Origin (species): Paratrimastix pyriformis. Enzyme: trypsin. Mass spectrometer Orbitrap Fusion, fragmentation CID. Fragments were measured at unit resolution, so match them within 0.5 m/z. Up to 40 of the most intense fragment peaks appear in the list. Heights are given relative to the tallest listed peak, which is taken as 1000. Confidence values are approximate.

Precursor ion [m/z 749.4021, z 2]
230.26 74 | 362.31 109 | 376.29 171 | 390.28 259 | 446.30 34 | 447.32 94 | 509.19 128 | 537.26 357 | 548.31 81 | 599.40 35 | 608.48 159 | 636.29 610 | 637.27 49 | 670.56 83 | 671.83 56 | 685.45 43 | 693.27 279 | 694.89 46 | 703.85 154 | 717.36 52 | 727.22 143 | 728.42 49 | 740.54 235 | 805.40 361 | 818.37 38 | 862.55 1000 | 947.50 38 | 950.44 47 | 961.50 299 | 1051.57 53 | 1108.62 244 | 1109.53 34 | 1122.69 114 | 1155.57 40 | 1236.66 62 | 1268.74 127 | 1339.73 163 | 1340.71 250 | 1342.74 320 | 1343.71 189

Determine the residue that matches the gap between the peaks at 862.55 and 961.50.
Subtraction gives 98.95, which matches the residue mass of valine (V) (99.07).

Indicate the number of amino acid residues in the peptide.
9 residues in total.

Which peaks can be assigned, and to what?
y1 +K(tmt)	376.29
y2 +A	447.32
y3 +T	548.31
y5 +PC(cam)	805.40
y6 +G	862.55
y7 +V	961.50
y8 +F	1108.62
b1 +(tmt)-C(cam)	390.28
b2 +F	537.26
b3 +V	636.29
b4 +G	693.27
b6 +PC(cam)	950.44
b7 +T	1051.57
b8 +A	1122.69
a1	362.31
a2	509.19
a3	608.48
prec-18^2	740.54
b3+i	637.27
y8+i	1109.53

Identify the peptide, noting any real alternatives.
* (tmt)-C(cam)FVGPC(cam)TAK(tmt), high, 99%

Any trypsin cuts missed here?
No site was missed.

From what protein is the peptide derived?
Fe-hydrogenase (PAPYR_6388, A0ABQ8UFD4), residues 360 to 368; the same sequence is also encoded elsewhere (other genes: 1).